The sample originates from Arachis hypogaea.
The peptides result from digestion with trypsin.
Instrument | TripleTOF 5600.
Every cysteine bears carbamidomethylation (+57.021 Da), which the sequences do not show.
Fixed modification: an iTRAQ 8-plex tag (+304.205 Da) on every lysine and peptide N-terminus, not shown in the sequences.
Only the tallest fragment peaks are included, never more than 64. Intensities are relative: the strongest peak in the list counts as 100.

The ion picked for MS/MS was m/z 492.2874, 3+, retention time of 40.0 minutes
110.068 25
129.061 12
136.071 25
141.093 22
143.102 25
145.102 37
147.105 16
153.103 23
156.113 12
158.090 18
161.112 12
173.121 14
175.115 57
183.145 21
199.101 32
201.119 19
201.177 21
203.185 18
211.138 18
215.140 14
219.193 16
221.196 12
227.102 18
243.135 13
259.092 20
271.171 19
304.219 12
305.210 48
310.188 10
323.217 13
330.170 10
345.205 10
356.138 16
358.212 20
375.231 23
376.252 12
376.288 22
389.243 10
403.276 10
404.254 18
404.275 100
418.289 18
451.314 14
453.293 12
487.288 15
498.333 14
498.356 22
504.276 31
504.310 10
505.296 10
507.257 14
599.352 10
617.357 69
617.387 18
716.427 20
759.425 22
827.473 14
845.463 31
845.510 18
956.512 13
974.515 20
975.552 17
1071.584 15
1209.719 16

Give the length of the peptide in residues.
It has 10 residues.

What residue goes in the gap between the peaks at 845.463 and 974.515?
The interval measures 129.052 and matches glutamate (E), residue mass 129.043.

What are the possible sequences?
VPEEVLESIR
Certainty: 0.99
Not ruled out: none found

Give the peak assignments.
404.275 b(1), 617.357 y(5), 305.210 cleaved tag, 504.276 y(4), 845.463 y(7), 375.231 y(3), 376.288 a(1), 759.425 b(4), 358.212 y(3)-NH3, 974.515 y(8), 716.427 y(6), 158.090 y(1)-NH3, 1071.584 y(9), 827.473 y(7)-H2O, 956.512 y(8)-H2O, 599.352 y(5)-H2O

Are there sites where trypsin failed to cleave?
The peptide contains none.